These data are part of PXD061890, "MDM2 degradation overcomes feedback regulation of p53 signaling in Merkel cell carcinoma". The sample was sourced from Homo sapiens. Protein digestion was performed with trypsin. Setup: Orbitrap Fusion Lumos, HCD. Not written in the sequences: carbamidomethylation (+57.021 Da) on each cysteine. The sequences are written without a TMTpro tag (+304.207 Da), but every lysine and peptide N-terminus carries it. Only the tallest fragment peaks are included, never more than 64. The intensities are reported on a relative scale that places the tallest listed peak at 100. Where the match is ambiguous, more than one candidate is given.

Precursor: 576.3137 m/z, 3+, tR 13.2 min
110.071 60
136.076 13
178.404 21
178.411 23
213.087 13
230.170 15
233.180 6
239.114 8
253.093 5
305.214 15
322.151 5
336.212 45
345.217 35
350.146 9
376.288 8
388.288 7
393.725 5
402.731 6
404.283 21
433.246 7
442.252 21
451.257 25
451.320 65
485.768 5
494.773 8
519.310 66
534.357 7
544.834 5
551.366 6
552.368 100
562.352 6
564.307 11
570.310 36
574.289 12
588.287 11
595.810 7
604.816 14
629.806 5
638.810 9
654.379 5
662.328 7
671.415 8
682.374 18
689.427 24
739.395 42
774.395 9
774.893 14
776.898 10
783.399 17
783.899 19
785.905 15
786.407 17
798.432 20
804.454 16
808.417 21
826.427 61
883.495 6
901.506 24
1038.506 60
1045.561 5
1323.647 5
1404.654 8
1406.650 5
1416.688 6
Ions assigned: 451.320 -> y1; 552.368 -> y2; 689.427 -> y3; 345.217 -> y3 2+; 804.454 -> y4; 402.731 -> y4 2+; 901.506 -> y5; 451.257 -> y5 2+; 494.773 -> y6 2+; 1045.561 -> y7; 604.816 -> y8 2+; 1323.647 -> y9; 662.328 -> y9 2+; 404.283 -> b1; 519.310 -> b2; 682.374 -> b3; 739.395 -> b4; 826.427 -> b5; 1038.506 -> b7; 588.287 -> b8 2+; 638.810 -> b9 2+; 534.357 -> y2-H2O; 671.415 -> y3-H2O; 336.212 -> y3-H2O 2+; 393.725 -> y4-H2O 2+; 883.495 -> y5-H2O; 442.252 -> y5-H2O 2+; 485.768 -> y6-H2O 2+; 595.810 -> y8-H2O 2+; 808.417 -> b5-H2O; 629.806 -> b9-H2O 2+; 376.288 -> a1; 654.379 -> a3; 798.432 -> a5; 570.310 -> precursor-H2O 3+; 213.087 -> int. PD; 239.114 -> int. HT; 253.093 -> int. DH; 350.146 -> int. PDH; 110.071 -> imm(H); 136.076 -> imm(Y); 305.214 -> intact tag
Sequences that fit:
1) VDYGSPDHTK [confident]
Elemental formula: C64[13C]14H121N15[15N]4O24 | Precursor error: +0.6 ppm | Share of listed intensity explained: 79% | Bonds covered: 9 of 9 | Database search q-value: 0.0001 | Residues the ladder does not order: none